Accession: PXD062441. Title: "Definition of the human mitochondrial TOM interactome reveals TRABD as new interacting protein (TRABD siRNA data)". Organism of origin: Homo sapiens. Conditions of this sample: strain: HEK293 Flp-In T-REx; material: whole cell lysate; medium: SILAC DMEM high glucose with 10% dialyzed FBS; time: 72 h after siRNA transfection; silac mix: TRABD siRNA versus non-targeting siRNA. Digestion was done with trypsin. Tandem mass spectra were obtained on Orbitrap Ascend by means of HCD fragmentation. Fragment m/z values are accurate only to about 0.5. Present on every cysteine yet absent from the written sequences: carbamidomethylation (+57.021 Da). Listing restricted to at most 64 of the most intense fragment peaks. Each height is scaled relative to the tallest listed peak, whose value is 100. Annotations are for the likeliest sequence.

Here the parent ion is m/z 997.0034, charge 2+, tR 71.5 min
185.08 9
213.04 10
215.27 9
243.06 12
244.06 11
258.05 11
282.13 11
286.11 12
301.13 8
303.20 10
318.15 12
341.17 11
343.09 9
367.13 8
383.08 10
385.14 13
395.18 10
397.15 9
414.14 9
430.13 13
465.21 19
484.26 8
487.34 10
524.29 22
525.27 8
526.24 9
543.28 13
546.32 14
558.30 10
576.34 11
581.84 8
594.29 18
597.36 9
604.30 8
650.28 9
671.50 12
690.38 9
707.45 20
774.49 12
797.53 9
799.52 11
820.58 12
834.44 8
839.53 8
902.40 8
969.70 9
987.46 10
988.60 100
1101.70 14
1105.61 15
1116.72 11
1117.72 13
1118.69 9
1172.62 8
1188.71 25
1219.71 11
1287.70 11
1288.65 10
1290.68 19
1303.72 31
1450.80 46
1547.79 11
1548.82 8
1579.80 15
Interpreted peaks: 318.15 [y2], 465.21 [y3], 594.29 [y4], 707.45 [y5], 820.58 [y6], 988.60 [y8], 1101.70 [y9], 1188.71 [y10], 1303.72 [y11], 1450.80 [y12], 1579.80 [y13], 286.11 [b3], 414.14 [b4], 543.28 [b5], 690.38 [b6], 576.34 [y4-H2O], 397.15 [b4-NH3], 526.24 [b5-NH3], 987.46 [b9-H2O]
Leading candidate: IGDQEFDSLPALLEFYK[+8.0142] (confident, 99%)
PTMs: a heavy SILAC label on K17
Molecular formula: C87[13C]6H137N17[15N]2O29
Monoisotopic mass: 1991.9972 Da
Precursor error: -2.5 ppm
Cleavages seen: 12 of 16
Protein's organism: Homo sapiens
Precursor neutral mass: 1991.992 Da
Residues whose order the peaks leave open: I1-D3, P10-A11, Y16-K17